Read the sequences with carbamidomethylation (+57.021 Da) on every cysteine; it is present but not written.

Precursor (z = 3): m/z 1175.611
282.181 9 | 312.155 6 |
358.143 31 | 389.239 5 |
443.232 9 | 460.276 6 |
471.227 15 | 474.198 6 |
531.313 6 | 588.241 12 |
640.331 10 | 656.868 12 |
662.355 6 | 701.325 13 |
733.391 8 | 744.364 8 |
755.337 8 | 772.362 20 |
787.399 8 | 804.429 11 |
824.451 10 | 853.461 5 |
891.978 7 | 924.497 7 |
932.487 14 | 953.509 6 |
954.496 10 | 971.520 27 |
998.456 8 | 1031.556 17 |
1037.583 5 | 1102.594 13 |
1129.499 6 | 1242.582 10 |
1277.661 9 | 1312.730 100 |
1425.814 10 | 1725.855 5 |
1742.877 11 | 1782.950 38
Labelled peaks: 389.239 = y3 +IEK; 460.276 = y4 +A; 531.313 = y5 +A; 662.355 = y6 +M; 733.391 = y7 +A; 804.429 = y8 +A; 932.487 = y9 +Q; 1031.556 = y10 +V; 1102.594 = y11 +A; 1312.730 = y13 +PL; 656.868 = y13++; 1425.814 = y14 +L; 1782.950 = y17 +PEM; 891.978 = y17++; 1277.661 = y25++; 282.181 = b3 +LAP; 824.451 = b8; 971.520 = b9 +F; 1742.877 = b17; 787.399 = y8-NH3; 953.509 = b9-H2O; 954.496 = b9-NH3; 1725.855 = b17-NH3; 312.155 = internal-PVD; 358.143 = internal-PEM; 471.227 = internal-PEML; 474.198 = internal-PGGFN[+0.9840]; 588.241 = internal-PGGFN[+0.9840]N; 640.331 = internal-PVDTNL
Proposed sequence: LAPVDTNLFPGGFN[+0.9840]NLAPEMLPLAVQAAMAAIEK
ID confidence: low
Also possible: LAPVDTNLFPGGFNN[+0.9840]LAPEMLPLAVQAAMAAIEK (low)
Precursor neutral mass: 3523.811 Da

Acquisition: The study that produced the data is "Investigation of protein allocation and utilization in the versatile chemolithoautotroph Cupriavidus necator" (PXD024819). Organism of origin: Cupriavidus necator H16. The sample: strain: H16 (DSM 428); genome: GCA_000009285.2; material: whole cells; setting: chemostat steady state; medium: minimal medium, ammonium limitation (fructose carbon source); dilution rate: 0.25 per hour. Protein cleavage by trypsin. Spectra were recorded on Q Exactive HF using HCD fragmentation.